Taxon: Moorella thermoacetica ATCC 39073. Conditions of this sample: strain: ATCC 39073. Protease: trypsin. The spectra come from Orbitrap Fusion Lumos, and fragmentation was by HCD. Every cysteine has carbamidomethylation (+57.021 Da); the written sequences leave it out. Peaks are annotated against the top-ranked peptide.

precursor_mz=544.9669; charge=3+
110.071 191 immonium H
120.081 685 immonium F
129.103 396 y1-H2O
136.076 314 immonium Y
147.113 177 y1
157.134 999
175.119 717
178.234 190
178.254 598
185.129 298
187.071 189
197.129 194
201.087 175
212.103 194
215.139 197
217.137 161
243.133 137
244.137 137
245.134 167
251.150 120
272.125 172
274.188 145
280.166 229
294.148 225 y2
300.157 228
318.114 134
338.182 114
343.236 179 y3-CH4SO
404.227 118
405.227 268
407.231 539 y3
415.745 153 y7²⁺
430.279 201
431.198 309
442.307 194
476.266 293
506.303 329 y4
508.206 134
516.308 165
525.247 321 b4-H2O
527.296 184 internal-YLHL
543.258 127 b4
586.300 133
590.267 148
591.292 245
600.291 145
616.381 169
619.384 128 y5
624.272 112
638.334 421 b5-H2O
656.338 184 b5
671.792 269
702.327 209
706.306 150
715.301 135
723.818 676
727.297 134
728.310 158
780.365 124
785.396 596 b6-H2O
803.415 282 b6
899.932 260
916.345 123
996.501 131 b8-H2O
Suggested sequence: EYLHLFPNLVLM(+15.99)K, probability 0.99
PTMs: oxidation on M12 | Formula: C78H121N17O19S | Monoisotopic mass: 1631.8745 Da | Error: +2.7 ppm | Matched intensity: 35%